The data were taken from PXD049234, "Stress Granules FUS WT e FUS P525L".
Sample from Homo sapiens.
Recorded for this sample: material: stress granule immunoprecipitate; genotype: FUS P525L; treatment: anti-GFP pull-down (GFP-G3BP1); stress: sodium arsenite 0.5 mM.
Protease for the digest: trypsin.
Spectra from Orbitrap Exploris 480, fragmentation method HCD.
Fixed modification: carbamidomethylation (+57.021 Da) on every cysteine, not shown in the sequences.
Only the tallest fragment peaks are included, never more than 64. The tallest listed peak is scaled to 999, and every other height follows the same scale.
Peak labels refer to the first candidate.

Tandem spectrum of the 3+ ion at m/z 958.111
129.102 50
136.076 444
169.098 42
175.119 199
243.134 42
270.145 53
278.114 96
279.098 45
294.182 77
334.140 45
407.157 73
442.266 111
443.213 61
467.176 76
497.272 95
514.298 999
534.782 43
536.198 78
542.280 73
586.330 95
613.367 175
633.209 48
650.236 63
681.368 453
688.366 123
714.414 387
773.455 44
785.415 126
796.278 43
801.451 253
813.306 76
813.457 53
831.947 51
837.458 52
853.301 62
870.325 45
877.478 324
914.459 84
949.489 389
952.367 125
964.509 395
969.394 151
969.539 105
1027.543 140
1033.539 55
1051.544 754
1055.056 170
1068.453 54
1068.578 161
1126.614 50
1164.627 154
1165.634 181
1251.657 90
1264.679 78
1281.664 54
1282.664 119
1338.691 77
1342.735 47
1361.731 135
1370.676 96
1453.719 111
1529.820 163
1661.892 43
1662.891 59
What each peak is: [(175.119, "y1"), (514.298, "y4"), (613.367, "y5"), (714.414, "y6"), (877.478, "y7"), (964.509, "y8"), (1051.544, "y9"), (1164.627, "y10"), (1251.657, "y11"), (1338.691, "y12"), (1453.719, "y13"), (278.114, "b2"), (407.157, "b3"), (536.198, "b4"), (650.236, "b5"), (813.306, "b6"), (870.325, "b7"), (969.394, "b8"), (497.272, "y4-17"), (1033.539, "y9-18"), (633.209, "b5-17"), (796.278, "b6-17"), (853.301, "b7-17"), (952.367, "b8-17"), (279.098, "internal-YD"), (467.176, "internal-STYD"), (136.076, "immonium Y"), (1165.634, "y10 M+1")]
Peptide call: YNEENYGVVSTYDSSLSSYTVPLER, probability 0.99
Mods: none
Explained intensity: 59%
Bonds covered: 18 of 24
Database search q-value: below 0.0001
Protein's organism: Homo sapiens
Neutral mass: 2871.311 Da
Order not fixed by the main ion series: Y1-N2, V9-Y12, P22-E24
Probable second peptide in the scan: IEFGVDEVIEPSDTLPR, charge 2, m/z 958.49; its peaks: b2 243.134, y6 688.366, y7 785.415, y8 914.459, y9 1027.543, y10 1126.614, y12 1370.676